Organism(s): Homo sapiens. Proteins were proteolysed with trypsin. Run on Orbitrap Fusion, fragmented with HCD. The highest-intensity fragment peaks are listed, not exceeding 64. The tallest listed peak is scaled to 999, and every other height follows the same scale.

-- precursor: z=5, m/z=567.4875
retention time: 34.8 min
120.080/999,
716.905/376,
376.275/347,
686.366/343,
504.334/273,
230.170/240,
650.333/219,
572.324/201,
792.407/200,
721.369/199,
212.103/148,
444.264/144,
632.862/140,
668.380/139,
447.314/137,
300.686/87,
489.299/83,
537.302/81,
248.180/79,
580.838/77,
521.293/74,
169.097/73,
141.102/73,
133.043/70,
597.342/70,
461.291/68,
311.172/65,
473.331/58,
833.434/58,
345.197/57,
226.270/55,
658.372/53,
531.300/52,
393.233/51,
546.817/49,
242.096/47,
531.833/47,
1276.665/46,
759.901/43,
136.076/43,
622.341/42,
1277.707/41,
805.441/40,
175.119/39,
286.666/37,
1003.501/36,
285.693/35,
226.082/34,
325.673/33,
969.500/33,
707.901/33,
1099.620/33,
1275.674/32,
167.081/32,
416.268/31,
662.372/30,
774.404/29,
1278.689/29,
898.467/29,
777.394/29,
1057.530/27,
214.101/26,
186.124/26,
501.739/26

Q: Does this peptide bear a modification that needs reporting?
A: Yes. To report: a TMT 6/10/11-plex tag on the N-terminus, carbamidomethylation on C19 and a TMT 6/10/11-plex tag on K23.

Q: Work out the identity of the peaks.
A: {"immonium F": 120.08, "immonium C(cam)": 133.04, "immonium Y": 136.08, "int(AP-28)": 141.10, "int(AP)": 169.10, "int(PN)": 212.10, "whole tag": 230.17, "int(PNV)": 311.17, "y1": 376.28, "b1": 393.23, "y2": 447.31, "y3": 504.33, "b2": 521.29, "a3": 622.34, "b3": 650.33, "b4": 721.37, "b5-18": 774.40, "b5": 792.41, "y6": 898.47, "y7": 969.50, "b7": 1003.50}

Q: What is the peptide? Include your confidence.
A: {"(+229.16)-YQEAAPNVANNTGPHAASC(+57.02)FGAK(+229.16)": "99%"}